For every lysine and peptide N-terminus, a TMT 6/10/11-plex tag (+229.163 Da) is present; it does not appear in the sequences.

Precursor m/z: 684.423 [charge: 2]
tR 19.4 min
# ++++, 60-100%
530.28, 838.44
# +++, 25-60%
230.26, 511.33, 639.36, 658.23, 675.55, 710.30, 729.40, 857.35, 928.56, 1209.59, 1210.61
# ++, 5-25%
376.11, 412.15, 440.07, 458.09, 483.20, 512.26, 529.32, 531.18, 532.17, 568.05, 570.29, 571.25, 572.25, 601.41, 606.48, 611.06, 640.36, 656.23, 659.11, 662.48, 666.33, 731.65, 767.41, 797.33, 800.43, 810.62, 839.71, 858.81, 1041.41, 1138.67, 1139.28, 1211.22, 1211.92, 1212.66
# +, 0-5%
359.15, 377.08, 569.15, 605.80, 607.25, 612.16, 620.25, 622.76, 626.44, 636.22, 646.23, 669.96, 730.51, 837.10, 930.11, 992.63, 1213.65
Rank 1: PLAGAAGAPGK (0.99)
Modified residues: only the fixed ones; Molecular formula: C56[13C]8H108N14[15N]2O16; Calculated mass: 1366.8338 Da; Explained intensity: 66%; Bonds covered: 9 of 10; Source protein: E3 SUMO-protein ligase CBX4 (CBX4, O00257); Residues: 213-223; Organism: Homo sapiens; Order not fixed by the main ion series: P9-G10
Peak identities: y1 at 376.11, y3 at 530.28, y4 at 601.41, y5 at 658.23, y6 at 729.40, y7 at 800.43, y8 at 857.35, y9 at 928.56, y10 at 1041.41, b2 at 440.07, b3 at 511.33, b4 at 568.05, b5 at 639.36, b6 at 710.30, b7 at 767.41, b8 at 838.44, b10 at 992.63, y1-NH3 at 359.15, a2 at 412.15, a3 at 483.20, p-H2O 2+ at 675.55, y3 M+1 at 531.18, b4 M+1 at 569.15, b5 M+1 at 640.36, y5 M+1 at 659.11, y6 M+1 at 730.51

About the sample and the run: Species: Homo sapiens. Biotin-labelled nuclear lysates enriched on streptavidin beads, on-bead LysC/trypsin digestion, TMT labelling, pooling, basic reversed-phase fractionation into 24 fractions; nanoLC on Accucore C18, Orbitrap Fusion with SPS-MS3 TMT quantification. The sample: material: nuclear lysate; extract: streptavidin enrichment of biotin-tagged chromatin proteins. Enzyme used for proteolysis: trypsin. Instrument: LTQ Orbitrap; fragmentation: CID. Fragment m/z values are accurate only to about 0.5.